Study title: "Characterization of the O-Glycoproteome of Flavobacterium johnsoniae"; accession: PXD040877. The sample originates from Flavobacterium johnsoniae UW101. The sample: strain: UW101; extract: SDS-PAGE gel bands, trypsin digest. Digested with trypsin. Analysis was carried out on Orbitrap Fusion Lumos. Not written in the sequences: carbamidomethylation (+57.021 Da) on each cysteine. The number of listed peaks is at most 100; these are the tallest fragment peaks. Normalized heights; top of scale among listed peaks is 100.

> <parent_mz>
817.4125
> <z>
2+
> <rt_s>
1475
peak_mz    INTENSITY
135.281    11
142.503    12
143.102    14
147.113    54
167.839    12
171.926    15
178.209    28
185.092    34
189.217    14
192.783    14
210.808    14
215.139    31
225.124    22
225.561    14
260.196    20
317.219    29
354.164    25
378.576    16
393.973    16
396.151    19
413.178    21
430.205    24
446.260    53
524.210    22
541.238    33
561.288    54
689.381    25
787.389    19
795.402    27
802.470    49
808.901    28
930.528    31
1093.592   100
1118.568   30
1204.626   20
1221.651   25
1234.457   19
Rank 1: [Delta:H(2)C(2)]-TGNNQYQLKDEGIK, probability 0.75; another sequence or form, probability 0.25
Annotated peaks: 147.113 is y1, 185.092 is b2, 260.196 is y2, 317.219 is y3, 396.151 is b4-NH3, 413.178 is b4, 446.260 is y4, 524.210 is b5-NH3, 541.238 is b5, 561.288 is y5, 689.381 is y6, 802.470 is y7, 808.901 is parent-NH3++, 930.528 is y8, 1093.592 is y9, 1204.626 is y10-NH3, 1221.651 is y10